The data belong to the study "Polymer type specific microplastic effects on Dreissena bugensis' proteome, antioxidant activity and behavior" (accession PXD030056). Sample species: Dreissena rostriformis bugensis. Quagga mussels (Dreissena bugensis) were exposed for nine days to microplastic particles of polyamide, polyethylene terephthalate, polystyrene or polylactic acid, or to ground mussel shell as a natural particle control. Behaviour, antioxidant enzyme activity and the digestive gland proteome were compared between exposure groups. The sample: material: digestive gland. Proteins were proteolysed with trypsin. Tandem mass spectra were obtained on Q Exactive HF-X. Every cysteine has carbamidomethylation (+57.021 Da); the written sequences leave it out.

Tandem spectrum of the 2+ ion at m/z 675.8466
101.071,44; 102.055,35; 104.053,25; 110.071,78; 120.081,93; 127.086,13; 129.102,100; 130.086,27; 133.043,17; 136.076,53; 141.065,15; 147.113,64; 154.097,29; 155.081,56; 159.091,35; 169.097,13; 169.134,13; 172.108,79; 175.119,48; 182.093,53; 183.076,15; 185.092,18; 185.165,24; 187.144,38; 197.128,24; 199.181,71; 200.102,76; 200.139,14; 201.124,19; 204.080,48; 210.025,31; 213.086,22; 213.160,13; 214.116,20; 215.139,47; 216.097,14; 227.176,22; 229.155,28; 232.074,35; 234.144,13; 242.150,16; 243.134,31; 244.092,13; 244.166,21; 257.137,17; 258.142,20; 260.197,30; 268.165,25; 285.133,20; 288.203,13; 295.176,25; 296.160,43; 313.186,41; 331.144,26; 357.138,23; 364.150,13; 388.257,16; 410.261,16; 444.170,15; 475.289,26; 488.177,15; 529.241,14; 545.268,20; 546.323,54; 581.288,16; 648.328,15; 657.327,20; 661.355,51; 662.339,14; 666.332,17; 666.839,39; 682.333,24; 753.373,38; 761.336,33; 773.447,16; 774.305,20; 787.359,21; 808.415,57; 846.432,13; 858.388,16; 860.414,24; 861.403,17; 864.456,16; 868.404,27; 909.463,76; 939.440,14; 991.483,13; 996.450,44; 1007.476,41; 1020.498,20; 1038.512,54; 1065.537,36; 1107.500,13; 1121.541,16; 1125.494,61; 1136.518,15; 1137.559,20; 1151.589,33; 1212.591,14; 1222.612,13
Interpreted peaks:
147.113	y1
260.197	y2
388.257	y3
475.289	y4
546.323	y5
661.355	y6
808.415	y7
909.463	y8
1038.512	y9
1151.589	y10
1222.612	y11
200.102	b2
313.186	b3
129.102	y1-H2O
130.086	y1-NH3
1020.498	y9-H2O
182.093	b2-H2O
183.076	b2-NH3
295.176	b3-H2O
296.160	b3-NH3
787.359	b7-H2O
858.388	b8-H2O
101.071	a1
172.108	a2
666.839	precursor-H2O++
364.150	int(TFD)
102.055	imm(E)
120.081	imm(F)
Suggested sequence: QAIETFDASQLK (confidence 0.99)
Mods: none | Molecular formula: C59H95N15O21 | Error: -3.0 ppm | Explained intensity: 40% | Bonds covered: 11 of 11 | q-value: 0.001 | Precursor neutral mass: 1349.679 Da | Peptide ends: one end was not made by the enzyme